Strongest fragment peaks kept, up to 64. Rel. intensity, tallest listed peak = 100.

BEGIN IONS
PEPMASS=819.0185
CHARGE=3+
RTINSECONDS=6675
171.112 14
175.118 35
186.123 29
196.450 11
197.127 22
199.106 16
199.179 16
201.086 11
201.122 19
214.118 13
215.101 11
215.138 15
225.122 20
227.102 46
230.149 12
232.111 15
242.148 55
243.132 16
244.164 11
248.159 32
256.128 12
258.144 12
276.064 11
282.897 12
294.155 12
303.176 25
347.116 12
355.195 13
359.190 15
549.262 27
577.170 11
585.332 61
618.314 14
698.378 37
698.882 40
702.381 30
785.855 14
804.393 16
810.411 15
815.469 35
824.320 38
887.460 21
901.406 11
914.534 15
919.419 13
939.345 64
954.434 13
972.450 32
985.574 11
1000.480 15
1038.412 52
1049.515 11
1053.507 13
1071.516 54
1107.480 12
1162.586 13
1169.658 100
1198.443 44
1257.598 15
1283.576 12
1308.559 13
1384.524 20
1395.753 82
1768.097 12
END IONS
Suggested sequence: LGTYNGHTGAVWC[+57.0215]VDC[+57.0215]DWDTK, probability 99%
Modifications: carbamidomethylation on C13 and carbamidomethylation on C16
Chemical formula: C106H151N29O35S2
Intensity explained: 30%
Bonds covered: 10 of 20
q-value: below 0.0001
Organism: Sparus aurata
Explained peaks:
171.112 → b2
230.149 → y2-H2O
244.164 → a3
248.159 → y2
549.262 → b5
577.170 → DC[+57.0215]DW internal
824.320 → y6
901.406 → b9
939.345 → y7
954.434 → b10-H2O
972.450 → b10
1038.412 → y8
1053.507 → b11-H2O
1071.516 → b11
1198.443 → y9
1257.598 → b12
1384.524 → y10
Further peaks fit a co-eluting peptide: VDISNGMDWSLDQR (2+), giving y1 175.118, b2 215.101, y2 303.176, y5 618.314, y6 804.393, y7 919.419, y9 1107.480, y11 1308.559

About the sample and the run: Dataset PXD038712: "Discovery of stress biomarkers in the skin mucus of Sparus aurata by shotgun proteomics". Sample origin: Sparus aurata. Conditions of this sample: material: skin mucus; treatment: repeated net-handling. The protease here was trypsin. Note that the instrument was Q Exactive.